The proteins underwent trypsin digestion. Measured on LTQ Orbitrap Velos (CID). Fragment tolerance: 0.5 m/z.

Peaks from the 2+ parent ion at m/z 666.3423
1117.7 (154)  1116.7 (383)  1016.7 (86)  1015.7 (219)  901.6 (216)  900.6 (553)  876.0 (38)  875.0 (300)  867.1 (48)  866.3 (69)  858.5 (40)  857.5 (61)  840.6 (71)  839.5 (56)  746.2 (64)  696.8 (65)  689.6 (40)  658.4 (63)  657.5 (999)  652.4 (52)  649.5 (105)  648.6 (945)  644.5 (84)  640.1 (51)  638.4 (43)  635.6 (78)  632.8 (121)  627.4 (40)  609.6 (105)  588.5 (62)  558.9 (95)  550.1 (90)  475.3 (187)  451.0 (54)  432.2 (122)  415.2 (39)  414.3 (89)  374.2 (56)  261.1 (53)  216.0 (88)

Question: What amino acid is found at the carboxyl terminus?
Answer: Lysine, K.

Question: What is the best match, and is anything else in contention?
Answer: NTTDPNTLTINK
Certainty: 99%

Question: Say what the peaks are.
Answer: y2+ (261.1) | y3+ (374.2) | y4+ (475.3) | y5+ (588.5) | y6+ (689.6) | y8+ (900.6) | y8++ (451.0) | y9+ (1015.7) | y10+ (1116.7) | y10++ (558.9) | y11++ (609.6) | b2+ (216.0) | b4+ (432.2) | b8+ (857.5) | y10-H2O++ (550.1) | b4-H2O+ (414.3) | b8-H2O+ (839.5) | b8-NH3+ (840.6) | precursor-H2O++ (657.5) | b8+ iso1 (858.5) | y8+ iso1 (901.6) | y9+ iso1 (1016.7) | y10+ iso1 (1117.7)

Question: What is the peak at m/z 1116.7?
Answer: m/z 1116.7 is identified as y10+, representing the last 10 residues (TDPNTLTINK), charge 1+.

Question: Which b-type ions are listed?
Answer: b2, b4 and b8.